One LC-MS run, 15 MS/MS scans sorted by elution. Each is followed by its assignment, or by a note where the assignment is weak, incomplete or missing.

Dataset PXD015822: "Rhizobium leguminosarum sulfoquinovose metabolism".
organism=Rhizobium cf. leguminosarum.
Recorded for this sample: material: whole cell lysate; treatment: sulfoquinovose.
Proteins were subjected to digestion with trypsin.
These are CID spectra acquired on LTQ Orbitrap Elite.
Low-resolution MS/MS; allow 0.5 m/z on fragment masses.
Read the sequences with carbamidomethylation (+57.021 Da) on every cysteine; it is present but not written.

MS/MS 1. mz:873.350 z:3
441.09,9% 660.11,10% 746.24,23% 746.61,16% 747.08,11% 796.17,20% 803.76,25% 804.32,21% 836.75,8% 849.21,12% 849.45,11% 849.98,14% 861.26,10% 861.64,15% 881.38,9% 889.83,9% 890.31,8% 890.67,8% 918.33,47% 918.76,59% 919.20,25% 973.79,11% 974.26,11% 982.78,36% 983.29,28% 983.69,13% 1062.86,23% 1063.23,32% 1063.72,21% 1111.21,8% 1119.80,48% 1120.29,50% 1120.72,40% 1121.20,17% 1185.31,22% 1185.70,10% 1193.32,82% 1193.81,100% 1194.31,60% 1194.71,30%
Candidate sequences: {"ACFNCEGGDDGDCYDPNKNPALK at M+1": 0.98}
Assignments: [(746.24, "y13++"), (796.17, "y21+++"), (803.76, "y14++"), (849.45, "y22+++"), (861.64, "y15++"), (881.38, "y8"), (889.83, "y16++"), (918.76, "y17++"), (974.26, "b17++ or y18-H2O++"), (982.78, "y18++"), (1063.23, "y19++"), (1111.21, "y20-H2O++"), (1120.29, "y20++"), (1193.81, "y21++")]

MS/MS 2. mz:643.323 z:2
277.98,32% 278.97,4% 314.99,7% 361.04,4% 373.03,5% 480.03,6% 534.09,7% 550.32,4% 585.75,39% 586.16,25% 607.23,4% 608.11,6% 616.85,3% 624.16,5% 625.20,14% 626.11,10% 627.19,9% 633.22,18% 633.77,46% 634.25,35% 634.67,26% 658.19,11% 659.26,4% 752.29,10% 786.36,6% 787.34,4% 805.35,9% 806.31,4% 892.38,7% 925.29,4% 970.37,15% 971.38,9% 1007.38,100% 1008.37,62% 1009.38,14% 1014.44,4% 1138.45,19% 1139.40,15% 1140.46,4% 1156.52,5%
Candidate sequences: {"ASRPFVFSDMK at M+1": 0.99}
Assignments: [(277.98, "y2"), (314.99, "b3"), (480.03, "y4"), (607.23, "y10++"), (627.19, "y5"), (633.77, "parent-H2O++"), (658.19, "b6"), (659.26, "b6 M+1"), (805.35, "b7"), (806.31, "b7 M+1"), (892.38, "b8"), (970.37, "y8"), (971.38, "y8 M+1"), (1007.38, "b9"), (1008.37, "b9 M+1"), (1138.45, "b10"), (1139.40, "b10 M+1")]

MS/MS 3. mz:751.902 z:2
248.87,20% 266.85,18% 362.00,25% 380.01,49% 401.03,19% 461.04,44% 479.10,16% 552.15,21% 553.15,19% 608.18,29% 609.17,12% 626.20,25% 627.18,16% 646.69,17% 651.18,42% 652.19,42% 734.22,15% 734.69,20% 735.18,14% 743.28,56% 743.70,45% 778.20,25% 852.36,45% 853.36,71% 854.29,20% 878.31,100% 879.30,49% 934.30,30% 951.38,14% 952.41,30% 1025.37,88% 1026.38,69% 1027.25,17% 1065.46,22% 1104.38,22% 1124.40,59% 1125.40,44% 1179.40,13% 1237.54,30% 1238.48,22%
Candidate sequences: no confident match

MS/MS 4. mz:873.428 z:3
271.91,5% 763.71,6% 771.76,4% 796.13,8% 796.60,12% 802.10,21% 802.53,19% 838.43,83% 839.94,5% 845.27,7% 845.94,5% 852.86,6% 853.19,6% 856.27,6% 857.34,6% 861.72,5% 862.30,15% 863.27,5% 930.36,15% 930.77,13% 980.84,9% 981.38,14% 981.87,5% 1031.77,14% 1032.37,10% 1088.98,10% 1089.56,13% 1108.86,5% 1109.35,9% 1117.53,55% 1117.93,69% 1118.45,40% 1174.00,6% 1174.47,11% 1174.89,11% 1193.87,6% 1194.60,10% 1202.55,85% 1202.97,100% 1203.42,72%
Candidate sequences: {"TIGLGDTTGLYHGTQQINQAQMDR": 0.90}
Assignments: [(763.71, "y13++"), (802.10, "y22+++"), (839.94, "y23+++"), (862.30, "y7"), (863.27, "y7 M+1"), (930.36, "y16++"), (981.38, "y17++"), (1031.77, "y18++"), (1088.98, "y19++"), (1117.93, "y20++"), (1174.47, "y21++"), (1202.97, "y22++")]

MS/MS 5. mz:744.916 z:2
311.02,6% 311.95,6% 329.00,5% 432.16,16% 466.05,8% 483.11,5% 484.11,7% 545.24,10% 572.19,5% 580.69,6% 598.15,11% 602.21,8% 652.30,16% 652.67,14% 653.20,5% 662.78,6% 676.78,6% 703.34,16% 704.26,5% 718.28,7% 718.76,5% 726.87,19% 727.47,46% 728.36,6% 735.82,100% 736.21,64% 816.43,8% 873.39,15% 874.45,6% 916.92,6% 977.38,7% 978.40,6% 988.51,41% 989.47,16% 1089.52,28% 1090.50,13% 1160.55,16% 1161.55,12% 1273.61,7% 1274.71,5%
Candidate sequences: {"QSIATN(deam)GITGIALTK": 0.98}
Assignments: [(311.02, "b3-H2O"), (311.95, "b3-NH3"), (329.00, "b3"), (432.16, "y4"), (483.11, "b5-H2O"), (484.11, "b5-NH3"), (545.24, "y5"), (580.69, "y12++"), (598.15, "b6-H2O"), (602.21, "y6"), (703.34, "y7"), (704.26, "y7 M+1"), (735.82, "parent-H2O++"), (816.43, "y8"), (873.39, "y9"), (874.45, "y9 M+1"), (988.51, "y10"), (989.47, "y10 M+1"), (1089.52, "y11"), (1090.50, "y11 M+1"), (1160.55, "y12"), (1161.55, "y12 M+1"), (1273.61, "y13"), (1274.71, "y13 M+1")]

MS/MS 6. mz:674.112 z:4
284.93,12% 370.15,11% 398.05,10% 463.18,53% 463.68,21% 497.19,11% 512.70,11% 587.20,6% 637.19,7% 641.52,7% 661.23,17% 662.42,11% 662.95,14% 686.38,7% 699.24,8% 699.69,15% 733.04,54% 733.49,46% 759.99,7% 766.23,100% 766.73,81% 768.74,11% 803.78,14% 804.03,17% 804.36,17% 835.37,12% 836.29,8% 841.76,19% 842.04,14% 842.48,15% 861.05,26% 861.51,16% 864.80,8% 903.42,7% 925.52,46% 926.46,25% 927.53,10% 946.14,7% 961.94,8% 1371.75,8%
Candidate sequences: {"IGNIVTN(deam)GPYKPVEWVPGSHVTTVK": 0.75}
Assignments: [(284.93, "b3"), (370.15, "a4"), (398.05, "b4"), (463.18, "y9++"), (497.19, "b5"), (512.70, "y14+++ or y10++"), (661.23, "y18+++ or y12-H2O++"), (699.69, "y19+++"), (733.04, "y20+++"), (766.23, "y21+++"), (768.74, "y14++"), (804.03, "y22+++"), (835.37, "b15++"), (841.76, "y23+++"), (861.05, "y24+++"), (925.52, "y9"), (926.46, "y9 M+1"), (961.94, "b18++")]

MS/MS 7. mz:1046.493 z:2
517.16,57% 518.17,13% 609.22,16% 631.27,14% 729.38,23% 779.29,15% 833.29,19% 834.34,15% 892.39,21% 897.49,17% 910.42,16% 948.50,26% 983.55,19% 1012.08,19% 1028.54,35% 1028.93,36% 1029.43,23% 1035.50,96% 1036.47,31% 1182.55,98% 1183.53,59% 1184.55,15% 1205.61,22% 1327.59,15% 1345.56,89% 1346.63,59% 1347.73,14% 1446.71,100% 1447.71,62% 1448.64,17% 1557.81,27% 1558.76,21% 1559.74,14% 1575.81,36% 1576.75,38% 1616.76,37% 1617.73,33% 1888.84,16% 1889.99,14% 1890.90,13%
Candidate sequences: {"LGSFAGLTYFSDTTNPTN(deam)GK": 0.95}
Assignments: [(517.16, "y5"), (518.17, "y5 M+1"), (631.27, "y6"), (729.38, "b8-H2O"), (833.29, "y8"), (892.39, "b9-H2O"), (910.42, "b9"), (948.50, "y9"), (1035.50, "y10"), (1036.47, "y10 M+1"), (1182.55, "y11"), (1183.53, "y11 M+1"), (1327.59, "y12-H2O"), (1345.56, "y12"), (1346.63, "y12 M+1"), (1446.71, "y13"), (1447.71, "y13 M+1"), (1557.81, "b15-H2O"), (1559.74, "y14"), (1575.81, "b15"), (1576.75, "b15 M+1"), (1616.76, "y15"), (1617.73, "y15 M+1"), (1888.84, "b18"), (1889.99, "b18 M+1")]

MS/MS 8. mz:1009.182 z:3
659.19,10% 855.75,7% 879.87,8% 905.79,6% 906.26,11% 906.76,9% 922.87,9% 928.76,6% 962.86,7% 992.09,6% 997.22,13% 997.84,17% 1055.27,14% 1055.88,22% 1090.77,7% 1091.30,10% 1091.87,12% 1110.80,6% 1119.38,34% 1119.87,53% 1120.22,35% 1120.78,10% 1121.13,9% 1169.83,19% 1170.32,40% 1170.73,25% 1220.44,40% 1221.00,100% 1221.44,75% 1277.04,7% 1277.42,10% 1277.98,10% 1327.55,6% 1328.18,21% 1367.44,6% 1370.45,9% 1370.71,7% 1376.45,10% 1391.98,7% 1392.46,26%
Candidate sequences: {"LEETLTTGADAITNAVSGTHVGLN(deam)GVLDQK": 0.75, "LEETLTTGADAITN(deam)AVSGTHVGLNGVLDQK": 0.05}
The site of the modification is ambiguous.
Assignments, taking the likeliest candidate: [(855.75, "y17++"), (906.26, "y18++"), (928.76, "y28+++"), (962.86, "y19++"), (992.09, "b20++"), (997.84, "y20++"), (1055.88, "y21++"), (1091.30, "y22++"), (1110.80, "y23-H2O++"), (1119.87, "y23++"), (1170.32, "y24++"), (1221.00, "y25++"), (1277.42, "y26++"), (1328.18, "y27++"), (1376.45, "b28++"), (1392.46, "y28++")]

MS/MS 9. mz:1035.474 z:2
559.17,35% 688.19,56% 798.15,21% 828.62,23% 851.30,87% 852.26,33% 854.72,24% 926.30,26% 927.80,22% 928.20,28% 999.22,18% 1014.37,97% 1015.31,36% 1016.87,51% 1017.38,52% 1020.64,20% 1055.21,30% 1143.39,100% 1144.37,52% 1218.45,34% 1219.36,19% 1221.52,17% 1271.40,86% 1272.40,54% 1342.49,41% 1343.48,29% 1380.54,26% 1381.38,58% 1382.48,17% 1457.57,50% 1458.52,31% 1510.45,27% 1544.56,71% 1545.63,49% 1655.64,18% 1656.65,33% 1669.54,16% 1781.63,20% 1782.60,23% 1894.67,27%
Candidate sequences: {"VDFYSDAQEYYESAILR at M+1": 0.99}
Assignments: [(559.17, "y5"), (688.19, "y6"), (798.15, "b7"), (851.30, "y7"), (852.26, "y7 M+1"), (854.72, "y14++"), (926.30, "b8"), (928.20, "y15++"), (1014.37, "y8"), (1015.31, "y8 M+1"), (1055.21, "b9"), (1143.39, "y9"), (1144.37, "y9 M+1"), (1218.45, "b10"), (1219.36, "b10 M+1"), (1271.40, "y10"), (1272.40, "y10 M+1"), (1342.49, "y11"), (1343.48, "y11 M+1"), (1381.38, "b11"), (1382.48, "b11 M+1"), (1457.57, "y12"), (1458.52, "y12 M+1"), (1510.45, "b12"), (1544.56, "y13"), (1545.63, "y13 M+1"), (1781.63, "b15"), (1782.60, "b15 M+1"), (1894.67, "b16")]

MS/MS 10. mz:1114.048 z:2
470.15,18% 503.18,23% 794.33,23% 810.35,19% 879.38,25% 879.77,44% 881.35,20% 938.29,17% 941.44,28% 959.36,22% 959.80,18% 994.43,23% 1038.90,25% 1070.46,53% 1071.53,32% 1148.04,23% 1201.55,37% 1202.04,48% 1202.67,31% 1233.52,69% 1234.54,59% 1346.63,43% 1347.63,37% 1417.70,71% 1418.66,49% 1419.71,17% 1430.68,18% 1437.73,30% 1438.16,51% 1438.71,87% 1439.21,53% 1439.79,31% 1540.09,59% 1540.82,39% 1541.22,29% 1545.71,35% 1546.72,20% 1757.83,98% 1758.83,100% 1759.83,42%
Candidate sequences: {"IGIADPDGAALYEFYQN(deam)GALK": 0.85}
Assignments: [(470.15, "b5"), (503.18, "y5"), (794.33, "y7"), (810.35, "b9"), (879.77, "y16++"), (881.35, "b10"), (941.44, "y8"), (994.43, "b11"), (1070.46, "y9"), (1071.53, "y9 M+1"), (1233.52, "y10"), (1234.54, "y10 M+1"), (1346.63, "y11"), (1347.63, "y11 M+1"), (1417.70, "y12"), (1418.66, "y12 M+1"), (1545.71, "y14"), (1546.72, "y14 M+1"), (1757.83, "y16"), (1758.83, "y16 M+1")]

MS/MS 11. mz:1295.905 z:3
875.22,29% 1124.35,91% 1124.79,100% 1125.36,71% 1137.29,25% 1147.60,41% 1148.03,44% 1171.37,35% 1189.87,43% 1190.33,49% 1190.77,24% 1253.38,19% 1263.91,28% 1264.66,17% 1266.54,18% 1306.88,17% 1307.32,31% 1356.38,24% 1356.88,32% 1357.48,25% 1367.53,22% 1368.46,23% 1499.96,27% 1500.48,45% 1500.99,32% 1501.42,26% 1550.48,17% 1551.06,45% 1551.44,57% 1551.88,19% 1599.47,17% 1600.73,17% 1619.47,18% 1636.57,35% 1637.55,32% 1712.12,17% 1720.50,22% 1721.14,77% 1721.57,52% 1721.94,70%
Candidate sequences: {"VTGDAPNETGTEVSFMPSTDTFTMTEFDYGTLEHR at M+2": 0.85}
Assignments: [(875.22, "y7"), (1124.79, "y19++"), (1137.29, "y9"), (1147.60, "y30+++"), (1171.37, "y31+++"), (1190.33, "y20++"), (1253.38, "b13-H2O"), (1263.91, "y21++"), (1266.54, "y10"), (1307.32, "y22++"), (1356.88, "y23++"), (1367.53, "y11"), (1368.46, "y11 M+1"), (1500.48, "y26++"), (1551.06, "y27++"), (1599.47, "y13"), (1619.47, "b16-NH3"), (1636.57, "b16"), (1637.55, "b16 M+1"), (1712.12, "y30-NH3++ or y30-H2O++"), (1721.14, "y30++")]

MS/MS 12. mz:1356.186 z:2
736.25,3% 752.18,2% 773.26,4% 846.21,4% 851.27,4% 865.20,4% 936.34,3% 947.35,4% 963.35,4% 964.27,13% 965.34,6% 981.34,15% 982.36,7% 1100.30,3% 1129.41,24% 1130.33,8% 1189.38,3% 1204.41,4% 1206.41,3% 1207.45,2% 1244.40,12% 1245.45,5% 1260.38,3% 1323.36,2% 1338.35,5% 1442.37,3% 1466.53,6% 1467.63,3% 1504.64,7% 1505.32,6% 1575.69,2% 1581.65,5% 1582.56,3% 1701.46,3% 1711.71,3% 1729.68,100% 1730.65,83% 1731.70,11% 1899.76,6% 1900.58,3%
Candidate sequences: {"LDALVNNAGIPGAFIDPADQTVDDIR at M+1": 0.85}
Assignments: [(846.21, "y7"), (851.27, "b9-NH3"), (865.20, "y16++"), (963.35, "b10-H2O"), (964.27, "b10-NH3"), (965.34, "b10-NH3 M+1"), (981.34, "b10"), (982.36, "b10 M+1"), (1129.41, "y10"), (1130.33, "y10 M+1"), (1189.38, "b13-NH3"), (1206.41, "b13"), (1207.45, "b13 M+1"), (1244.40, "y11"), (1245.45, "y11 M+1"), (1466.53, "b15"), (1467.63, "b15 M+1"), (1504.64, "y13"), (1575.69, "y14"), (1581.65, "b16"), (1582.56, "b16 M+1"), (1711.71, "y16-H2O"), (1729.68, "y16"), (1730.65, "y16 M+1"), (1899.76, "y18"), (1900.58, "y18 M+1")]

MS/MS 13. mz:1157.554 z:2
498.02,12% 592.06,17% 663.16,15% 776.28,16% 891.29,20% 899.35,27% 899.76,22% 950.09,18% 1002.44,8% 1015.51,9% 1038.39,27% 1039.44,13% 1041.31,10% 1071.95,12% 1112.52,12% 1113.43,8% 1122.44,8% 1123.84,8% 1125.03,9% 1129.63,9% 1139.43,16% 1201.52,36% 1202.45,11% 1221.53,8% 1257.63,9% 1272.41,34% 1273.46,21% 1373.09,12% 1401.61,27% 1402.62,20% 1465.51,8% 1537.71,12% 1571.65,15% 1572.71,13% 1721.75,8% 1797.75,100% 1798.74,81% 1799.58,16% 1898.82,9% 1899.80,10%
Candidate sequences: {"IGLMTPEGLEAYFDIAGSSADR at M+1": 0.99}
Assignments: [(592.06, "y6"), (663.16, "y7"), (776.28, "y8"), (891.29, "y9"), (899.35, "y17++"), (950.09, "y18++"), (1015.51, "y19++"), (1038.39, "y10"), (1039.44, "y10 M+1"), (1041.31, "b10"), (1071.95, "y20++"), (1112.52, "b11"), (1113.43, "b11 M+1"), (1201.52, "y11"), (1202.45, "y11 M+1"), (1257.63, "b12-H2O"), (1272.41, "y12"), (1273.46, "y12 M+1"), (1401.61, "y13"), (1402.62, "y13 M+1"), (1537.71, "b14"), (1571.65, "y15"), (1572.71, "y15 M+1"), (1721.75, "b16"), (1797.75, "y17"), (1798.74, "y17 M+1"), (1898.82, "y18"), (1899.80, "y18 M+1")]

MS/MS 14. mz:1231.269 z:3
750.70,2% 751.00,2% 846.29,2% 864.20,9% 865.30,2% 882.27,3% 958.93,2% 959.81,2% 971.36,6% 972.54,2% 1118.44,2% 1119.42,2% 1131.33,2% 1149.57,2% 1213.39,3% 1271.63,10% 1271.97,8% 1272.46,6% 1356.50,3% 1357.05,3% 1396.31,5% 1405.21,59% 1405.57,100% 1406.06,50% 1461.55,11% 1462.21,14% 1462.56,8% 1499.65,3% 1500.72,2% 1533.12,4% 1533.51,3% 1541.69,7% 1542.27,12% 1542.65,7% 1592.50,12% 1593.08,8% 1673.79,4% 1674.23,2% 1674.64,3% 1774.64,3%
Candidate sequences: {"AGTDYTCLPGLGVNEIISTGGDAFYFPLLKDEEK at M+1": 0.90}
Assignments: [(864.20, "b8-H2O"), (865.30, "b8-H2O M+1"), (882.27, "b8"), (958.93, "y17++"), (971.36, "y8"), (972.54, "y8 M+1"), (1118.44, "y9"), (1131.33, "b11-H2O"), (1149.57, "b11"), (1271.63, "y23++"), (1356.50, "y25++"), (1405.57, "y26++"), (1462.21, "y27++"), (1499.65, "y12"), (1500.72, "y12 M+1"), (1542.27, "y28++"), (1592.50, "y29++"), (1673.79, "y30++"), (1774.64, "b17")]

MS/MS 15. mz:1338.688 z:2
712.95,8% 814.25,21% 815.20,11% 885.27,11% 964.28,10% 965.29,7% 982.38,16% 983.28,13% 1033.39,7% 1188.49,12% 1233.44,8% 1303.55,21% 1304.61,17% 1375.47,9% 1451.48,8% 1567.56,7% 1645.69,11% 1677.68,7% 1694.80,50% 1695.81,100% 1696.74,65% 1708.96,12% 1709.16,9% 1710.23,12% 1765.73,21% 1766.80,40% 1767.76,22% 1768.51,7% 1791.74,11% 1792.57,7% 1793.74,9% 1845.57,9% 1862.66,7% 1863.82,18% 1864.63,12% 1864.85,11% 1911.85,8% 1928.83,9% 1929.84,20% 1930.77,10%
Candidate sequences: {"VIDFTTAYAPFFN(deam)GVFAPADLSIAK": 0.85}
Assignments: [(814.25, "y8"), (815.20, "y8 M+1"), (885.27, "y9"), (964.28, "b9-H2O"), (982.38, "b9"), (1188.49, "y12"), (1303.55, "y13"), (1304.61, "y13 M+1"), (1677.68, "y16-NH3"), (1694.80, "y16"), (1765.73, "y17"), (1791.74, "b16"), (1792.57, "b16 M+1"), (1862.66, "b17"), (1911.85, "y18-NH3"), (1928.83, "y18")]